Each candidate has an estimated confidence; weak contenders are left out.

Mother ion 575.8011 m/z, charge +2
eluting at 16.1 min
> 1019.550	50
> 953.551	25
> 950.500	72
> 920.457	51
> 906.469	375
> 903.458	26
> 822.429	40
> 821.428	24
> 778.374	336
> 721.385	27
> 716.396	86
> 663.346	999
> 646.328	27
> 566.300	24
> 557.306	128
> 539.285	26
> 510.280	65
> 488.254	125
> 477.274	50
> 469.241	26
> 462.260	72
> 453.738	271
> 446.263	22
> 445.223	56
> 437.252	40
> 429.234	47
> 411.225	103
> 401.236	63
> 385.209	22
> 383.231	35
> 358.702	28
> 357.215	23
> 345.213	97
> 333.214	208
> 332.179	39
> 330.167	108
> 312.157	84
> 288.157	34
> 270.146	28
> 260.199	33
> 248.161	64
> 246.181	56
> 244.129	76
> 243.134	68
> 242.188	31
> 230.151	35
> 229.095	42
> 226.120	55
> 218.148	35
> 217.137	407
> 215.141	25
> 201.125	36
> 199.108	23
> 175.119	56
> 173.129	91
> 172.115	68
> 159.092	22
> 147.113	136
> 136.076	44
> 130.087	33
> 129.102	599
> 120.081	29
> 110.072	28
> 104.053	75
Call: MIKDPEVYR, firm, 99%
PTMs: none | Elemental formula: C51H83N13O15S | Explained intensity: 50% | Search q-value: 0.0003 | Residues whose order the peaks leave open: V7-Y8
Ions assigned: imm. M (104.05), imm. Y (136.08), y1 (175.12), a2 (217.14), internal IK (242.19), internal KD (244.13), y5^2 (332.18), internal IKD (357.22), y3 (437.25), y7-NH3^2 (445.22), y7^2 (453.74), b4 (488.25), y8^2 (510.28), y4 (566.30), y5 (663.35), y6 (778.37), y7 (906.47), y8 (1019.55)

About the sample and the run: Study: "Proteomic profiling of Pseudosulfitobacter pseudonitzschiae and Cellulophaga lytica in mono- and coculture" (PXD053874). The study's record names Cellulophaga lytica and Pseudosulfitobacter pseudonitzschiae. Sample details: material: cells from agar colonies; medium: RMAR agar (1.2% agar). The sample was digested using trypsin. The instrument was Orbitrap Exploris 480, and the fragmentation method was HCD.